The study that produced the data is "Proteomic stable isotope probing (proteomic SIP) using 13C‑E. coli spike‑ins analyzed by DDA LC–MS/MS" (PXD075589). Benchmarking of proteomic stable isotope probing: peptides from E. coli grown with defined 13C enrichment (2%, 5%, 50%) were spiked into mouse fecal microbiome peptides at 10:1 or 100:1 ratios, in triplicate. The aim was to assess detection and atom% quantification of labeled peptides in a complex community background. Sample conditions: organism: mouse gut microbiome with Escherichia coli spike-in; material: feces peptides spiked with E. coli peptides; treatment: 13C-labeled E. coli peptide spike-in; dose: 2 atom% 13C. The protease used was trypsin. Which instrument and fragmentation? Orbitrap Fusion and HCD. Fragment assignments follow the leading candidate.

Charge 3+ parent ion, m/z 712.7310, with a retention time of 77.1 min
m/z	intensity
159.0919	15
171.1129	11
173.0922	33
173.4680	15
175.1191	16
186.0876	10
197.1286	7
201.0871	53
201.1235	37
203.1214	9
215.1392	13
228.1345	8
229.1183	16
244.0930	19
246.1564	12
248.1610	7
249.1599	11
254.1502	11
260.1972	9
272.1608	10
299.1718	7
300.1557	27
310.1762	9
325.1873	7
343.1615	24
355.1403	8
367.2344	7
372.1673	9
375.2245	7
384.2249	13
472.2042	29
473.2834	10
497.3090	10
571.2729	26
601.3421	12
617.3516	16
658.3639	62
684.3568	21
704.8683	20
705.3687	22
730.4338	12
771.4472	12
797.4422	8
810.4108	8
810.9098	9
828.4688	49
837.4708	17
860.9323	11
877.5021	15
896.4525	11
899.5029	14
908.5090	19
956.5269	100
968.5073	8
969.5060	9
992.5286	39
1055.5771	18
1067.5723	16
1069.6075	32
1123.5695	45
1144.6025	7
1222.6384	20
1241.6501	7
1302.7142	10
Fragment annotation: int(IG) = 171.1129; y1 = 175.1191; int(GQ) = 186.0876; a2 = 201.1235; int(IN) = 228.1345; b2 = 229.1183; int(NE) = 244.0930; y2 = 246.1564; int(LGQ) = 299.1718; b3 = 343.1615; int(IGNV) = 384.2249; b4 = 472.2042; y4 = 473.2834; b5 = 571.2729; y5 = 601.3421; y6 = 658.3639; b6 = 684.3568; y7 = 771.4472; b7 = 797.4422; y8 = 828.4688; y9 = 899.5029; y10 = 956.5269; b9 = 968.5073; b9 13C = 969.5060; b10 = 1067.5723; y11 = 1069.6075
Call: DINEVIIGNVIGAGLGQNIAR (confidence 99%)
Mods: none | Molecular formula: C92H158N28O30 | Bonds covered: 17 of 20